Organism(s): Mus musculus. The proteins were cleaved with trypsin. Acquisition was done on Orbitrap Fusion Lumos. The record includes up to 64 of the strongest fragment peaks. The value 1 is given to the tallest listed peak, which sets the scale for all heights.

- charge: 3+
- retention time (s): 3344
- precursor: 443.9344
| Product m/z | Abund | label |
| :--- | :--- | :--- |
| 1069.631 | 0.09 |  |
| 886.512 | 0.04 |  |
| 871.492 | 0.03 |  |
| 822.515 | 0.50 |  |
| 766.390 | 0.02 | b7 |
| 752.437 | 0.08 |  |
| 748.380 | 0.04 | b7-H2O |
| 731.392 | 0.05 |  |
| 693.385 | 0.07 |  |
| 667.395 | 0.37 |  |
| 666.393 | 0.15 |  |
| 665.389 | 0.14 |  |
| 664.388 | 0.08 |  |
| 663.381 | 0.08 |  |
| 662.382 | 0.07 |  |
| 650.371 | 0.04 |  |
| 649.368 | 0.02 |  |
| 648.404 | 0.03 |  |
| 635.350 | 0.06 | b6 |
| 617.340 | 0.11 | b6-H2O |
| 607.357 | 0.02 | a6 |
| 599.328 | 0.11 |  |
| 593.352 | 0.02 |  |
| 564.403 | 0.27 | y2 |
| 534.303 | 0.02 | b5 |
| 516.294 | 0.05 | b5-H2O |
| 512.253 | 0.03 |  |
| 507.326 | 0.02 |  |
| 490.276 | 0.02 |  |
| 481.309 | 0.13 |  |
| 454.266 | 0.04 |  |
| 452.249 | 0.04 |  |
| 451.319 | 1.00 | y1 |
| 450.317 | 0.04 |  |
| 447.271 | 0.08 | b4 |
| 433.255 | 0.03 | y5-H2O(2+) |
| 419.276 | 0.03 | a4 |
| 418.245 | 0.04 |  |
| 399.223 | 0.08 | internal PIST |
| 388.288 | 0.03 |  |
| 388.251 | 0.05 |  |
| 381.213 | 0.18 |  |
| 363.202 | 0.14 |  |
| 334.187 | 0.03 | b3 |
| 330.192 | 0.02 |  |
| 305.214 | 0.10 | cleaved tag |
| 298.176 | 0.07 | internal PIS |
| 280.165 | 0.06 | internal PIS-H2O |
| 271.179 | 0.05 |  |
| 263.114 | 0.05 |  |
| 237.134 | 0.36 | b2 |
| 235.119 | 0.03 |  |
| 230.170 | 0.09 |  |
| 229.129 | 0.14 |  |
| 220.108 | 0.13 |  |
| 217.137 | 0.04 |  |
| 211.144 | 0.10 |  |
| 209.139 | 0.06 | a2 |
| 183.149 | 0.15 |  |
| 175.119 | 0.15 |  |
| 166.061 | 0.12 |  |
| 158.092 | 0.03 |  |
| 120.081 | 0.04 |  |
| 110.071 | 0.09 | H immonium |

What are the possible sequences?
VHPISTMIK[TMTpro] 99%

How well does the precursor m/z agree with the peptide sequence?
m/z calculated: 443.9343. Resulting error: +0.2 ppm.

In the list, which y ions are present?
y1 and y2.

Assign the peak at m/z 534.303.
The signal at m/z 534.303 is annotated b5: the first 5 residues (VHPIS), charge 1+.

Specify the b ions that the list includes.
b2, b3, b4, b5, b6 and b7.